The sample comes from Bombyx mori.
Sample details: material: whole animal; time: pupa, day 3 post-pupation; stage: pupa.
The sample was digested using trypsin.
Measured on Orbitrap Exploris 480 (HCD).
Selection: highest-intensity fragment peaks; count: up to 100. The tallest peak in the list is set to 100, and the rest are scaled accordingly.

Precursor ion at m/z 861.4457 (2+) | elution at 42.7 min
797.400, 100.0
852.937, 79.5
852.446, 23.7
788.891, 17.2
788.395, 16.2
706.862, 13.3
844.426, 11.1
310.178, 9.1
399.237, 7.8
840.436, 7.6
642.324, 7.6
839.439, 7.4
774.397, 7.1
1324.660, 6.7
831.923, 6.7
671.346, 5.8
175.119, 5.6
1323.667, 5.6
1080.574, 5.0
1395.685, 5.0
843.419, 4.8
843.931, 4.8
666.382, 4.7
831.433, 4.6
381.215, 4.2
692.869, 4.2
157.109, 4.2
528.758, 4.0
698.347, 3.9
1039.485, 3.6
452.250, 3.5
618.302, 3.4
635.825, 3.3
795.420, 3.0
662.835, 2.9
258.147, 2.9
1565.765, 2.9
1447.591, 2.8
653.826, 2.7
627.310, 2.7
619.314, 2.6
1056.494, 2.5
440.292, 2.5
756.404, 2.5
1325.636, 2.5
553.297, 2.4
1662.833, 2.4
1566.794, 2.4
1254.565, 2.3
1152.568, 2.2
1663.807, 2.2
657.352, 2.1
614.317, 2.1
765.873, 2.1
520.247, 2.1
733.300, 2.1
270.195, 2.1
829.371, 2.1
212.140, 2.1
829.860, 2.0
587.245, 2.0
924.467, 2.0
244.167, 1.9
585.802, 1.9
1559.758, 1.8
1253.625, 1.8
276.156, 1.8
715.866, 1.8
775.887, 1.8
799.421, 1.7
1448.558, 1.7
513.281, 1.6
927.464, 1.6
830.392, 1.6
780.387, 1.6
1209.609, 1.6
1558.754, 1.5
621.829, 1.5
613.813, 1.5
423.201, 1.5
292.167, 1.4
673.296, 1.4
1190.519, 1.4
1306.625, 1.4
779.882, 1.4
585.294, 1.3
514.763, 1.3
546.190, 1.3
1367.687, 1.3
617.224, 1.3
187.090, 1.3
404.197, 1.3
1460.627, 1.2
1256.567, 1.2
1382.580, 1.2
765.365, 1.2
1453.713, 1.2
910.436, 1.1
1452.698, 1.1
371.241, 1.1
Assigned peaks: 310.178 [y(2)]; 381.215 [y(3)]; 452.250 [y(4)]; 553.297 [y(5)]; 666.382 [y(6)]; 795.420 [y(7)]; 924.467 [y(8)]; 1080.574 [y(9)]; 1209.609 [y(10)]; 1323.667 [y(11)]; 1452.698 [y(12)]; 1565.765 [y(13)]; 270.195 [b(2)]; 399.237 [b(3)]; 513.281 [b(4)]; 642.324 [b(5)]; 927.464 [b(7)]; 1056.494 [b(8)]; 528.758 [b(8)^2+]; 585.294 [b(9)^2+]; 635.825 [b(10)^2+]; 671.346 [b(11)^2+]; 706.862 [b(12)^2+]; 788.395 [b(13)^2+]; 292.167 [y(2)-18]; 1306.625 [y(11)-17]; 653.826 [y(11)-17^2+]; 774.397 [y(13)-18^2+]; 910.436 [b(7)-17]; 1039.485 [b(8)-17]; 520.247 [b(8)-17^2+]; 1152.568 [b(9)-17]; 1253.625 [b(10)-17]; 627.310 [b(10)-17^2+]; 1324.660 [b(11)-17]; 662.835 [b(11)-17^2+]; 1395.685 [b(12)-17]; 698.347 [b(12)-17^2+]; 1558.754 [b(13)-17]; 779.882 [b(13)-17^2+]; 371.241 [a(3)]; 852.446 [precursor-18^2+]; 852.937 [precursor-17^2+]; 780.387 [b(13)-17^2+ iso1]; 788.891 [b(13)^2+ iso1]; 1453.713 [y(12) iso1]; 1559.758 [b(13)-17 iso1]
Possible identities:
1. RLENEREELTAAYK (99%)
Chemical formula: C73H120N22O26; Monoisotopic mass: 1720.8744 Da; Intensity explained: 54%; Cleavages seen: 13 of 13; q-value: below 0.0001; Protein: Paramyosin (100174848, B3VTP0); Measured neutral mass: 1720.877 Da; Residues whose order the peaks leave open: none